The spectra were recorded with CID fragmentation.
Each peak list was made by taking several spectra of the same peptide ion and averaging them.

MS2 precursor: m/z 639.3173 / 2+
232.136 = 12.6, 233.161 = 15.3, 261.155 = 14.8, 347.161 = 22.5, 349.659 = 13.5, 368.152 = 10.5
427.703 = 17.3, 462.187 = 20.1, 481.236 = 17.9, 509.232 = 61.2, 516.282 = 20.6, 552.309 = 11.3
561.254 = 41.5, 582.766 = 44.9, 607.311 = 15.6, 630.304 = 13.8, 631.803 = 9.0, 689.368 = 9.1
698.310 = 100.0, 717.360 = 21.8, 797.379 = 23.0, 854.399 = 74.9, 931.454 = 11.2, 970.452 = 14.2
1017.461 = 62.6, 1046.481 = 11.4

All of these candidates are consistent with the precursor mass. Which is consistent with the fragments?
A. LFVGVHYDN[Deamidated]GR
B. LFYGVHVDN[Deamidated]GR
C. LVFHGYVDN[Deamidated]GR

Answer: B

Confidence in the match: 0.99
Peak identities:
- 232.14: y2
- 233.16: a2
- 261.16: b2
- 347.16: y3
- 349.66: y6(2+)
- 368.15: int(FYG)
- 427.70: y8(2+)
- 462.19: y4
- 481.24: b4
- 509.23: y9(2+)
- 561.25: y5
- 582.77: y10(2+)
- 630.30: parent-H2O(2+)
- 689.37: a6
- 698.31: y6
- 717.36: b6
- 797.38: y7
- 854.40: y8
- 931.45: b8
- 1017.46: y9
- 1046.48: b9